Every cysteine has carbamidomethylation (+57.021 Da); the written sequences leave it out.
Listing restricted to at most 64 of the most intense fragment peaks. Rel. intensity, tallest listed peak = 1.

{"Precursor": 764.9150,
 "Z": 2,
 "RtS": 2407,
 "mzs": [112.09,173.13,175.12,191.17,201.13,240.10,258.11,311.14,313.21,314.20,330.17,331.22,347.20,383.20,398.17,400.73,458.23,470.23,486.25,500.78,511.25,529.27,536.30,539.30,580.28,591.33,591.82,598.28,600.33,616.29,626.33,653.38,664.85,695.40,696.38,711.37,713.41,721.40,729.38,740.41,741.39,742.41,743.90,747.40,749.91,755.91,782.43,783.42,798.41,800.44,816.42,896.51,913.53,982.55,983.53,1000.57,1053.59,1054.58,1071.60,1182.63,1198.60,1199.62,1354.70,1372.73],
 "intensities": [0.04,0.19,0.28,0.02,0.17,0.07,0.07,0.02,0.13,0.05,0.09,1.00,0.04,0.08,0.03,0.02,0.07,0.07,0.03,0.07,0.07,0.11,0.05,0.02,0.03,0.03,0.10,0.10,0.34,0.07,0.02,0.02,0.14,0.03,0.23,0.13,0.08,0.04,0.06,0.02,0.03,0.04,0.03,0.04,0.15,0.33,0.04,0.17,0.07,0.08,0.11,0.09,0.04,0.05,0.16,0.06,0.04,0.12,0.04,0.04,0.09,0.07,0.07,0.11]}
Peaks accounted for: [(175.12, "y1 +R"), (331.22, "y2 +R"), (713.41, "y6"), (800.44, "y7 +S"), (400.73, "y7^2+"), (913.53, "y8 +L"), (1000.57, "y9 +S"), (500.78, "y9^2+"), (1071.60, "y10 +A"), (536.30, "y10^2+"), (600.33, "y11^2+ +Q"), (664.85, "y12^2+ +E"), (721.40, "y13^2+ +L"), (201.13, "b2 +SL"), (330.17, "b3 +E"), (458.23, "b4 +Q"), (529.27, "b5 +A"), (616.29, "b6 +S"), (729.38, "b7 +L"), (816.42, "b8 +S"), (1198.60, "b12"), (1354.70, "b13 +R"), (313.21, "y2-H2O"), (314.20, "y2-NH3"), (486.25, "y4-NH3"), (695.40, "y6-H2O"), (696.38, "y6-NH3"), (782.43, "y7-H2O"), (783.42, "y7-NH3"), (896.51, "y8-NH3"), (982.55, "y9-H2O"), (983.53, "y9-NH3"), (1053.59, "y10-H2O"), (1054.58, "y10-NH3"), (1182.63, "y11-NH3"), (591.33, "y11-H2O^2+"), (591.82, "y11-NH3^2+"), (511.25, "b5-H2O"), (598.28, "b6-H2O"), (711.37, "b7-H2O"), (798.41, "b8-H2O"), (173.13, "a2"), (755.91, "precursor-H2O^2+"), (240.10, "int EQ-H2O"), (258.11, "int EQ"), (383.20, "int PLGD"), (539.30, "int PLGDR"), (112.09, "R-NH3 immonium")]
Peptide call: SLEQASLSPLGDRR
ID confidence: 0.99
Modified residues: none; Molecular formula: C63H109N21O23; Theoretical neutral mass: 1527.8005 Da; Error: +9.8 ppm; Explained intensity: 88%; Neutral mass: 1527.815 Da

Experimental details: Biological source: Homo sapiens. The peptides come from proteins digested with trypsin. Fragmentation by HCD.